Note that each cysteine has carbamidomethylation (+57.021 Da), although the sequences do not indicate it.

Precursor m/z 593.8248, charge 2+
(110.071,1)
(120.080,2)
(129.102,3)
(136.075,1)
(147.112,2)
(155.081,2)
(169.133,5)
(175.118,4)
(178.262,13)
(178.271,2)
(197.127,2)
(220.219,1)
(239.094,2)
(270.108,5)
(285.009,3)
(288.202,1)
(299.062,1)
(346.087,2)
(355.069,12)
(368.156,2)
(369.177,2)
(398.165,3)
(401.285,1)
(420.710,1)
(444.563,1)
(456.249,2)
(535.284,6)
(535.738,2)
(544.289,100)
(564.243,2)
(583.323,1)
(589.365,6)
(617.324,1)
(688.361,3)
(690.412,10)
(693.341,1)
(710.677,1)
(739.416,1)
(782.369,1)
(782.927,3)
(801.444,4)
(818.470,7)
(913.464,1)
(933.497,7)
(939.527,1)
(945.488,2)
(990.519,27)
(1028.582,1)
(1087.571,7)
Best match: VPGDQTSTIIR
Confidence: almost certain
Precursor error: -0.3 ppm
Matched intensity: 73%
Bond coverage: 9 of 10
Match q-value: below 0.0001
From protein: Tenascin (TNC, A0A096P0R9)
Protein positions: 670-680
Observed mass: 1185.635 Da
Order not fixed by the main ion series: S7-T8
Matched peaks:
(110.071,1) none
(120.080,2) none
(129.102,3) none
(136.075,1) none
(147.112,2) none
(155.081,2) internal PG
(169.133,5) a2
(175.118,4) y1
(178.262,13) none
(178.271,2) none
(197.127,2) b2
(220.219,1) none
(239.094,2) none
(270.108,5) internal PGD
(285.009,3) none
(288.202,1) y2
(299.062,1) none
(346.087,2) none
(355.069,12) none
(368.156,2) none
(369.177,2) b4
(398.165,3) internal PGDQ
(401.285,1) y3
(420.710,1) none
(444.563,1) none
(456.249,2) none
(535.284,6) y10-H2O^2+
(535.738,2) none
(544.289,100) y10^2+
(564.243,2) none
(583.323,1) none
(589.365,6) y5
(617.324,1) none
(688.361,3) none
(690.412,10) y6
(693.341,1) none
(710.677,1) none
(739.416,1) none
(782.369,1) none
(782.927,3) none
(801.444,4) y7-NH3
(818.470,7) y7
(913.464,1) none
(933.497,7) y8
(939.527,1) none
(945.488,2) none
(990.519,27) y9
(1028.582,1) none
(1087.571,7) y10

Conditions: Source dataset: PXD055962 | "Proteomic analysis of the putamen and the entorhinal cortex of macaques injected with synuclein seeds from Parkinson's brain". Experimental condition: organism: Papio (baboon). The enzyme used for digestion was trypsin. Instrument used: Orbitrap Fusion Lumos. Fragmentation used: HCD.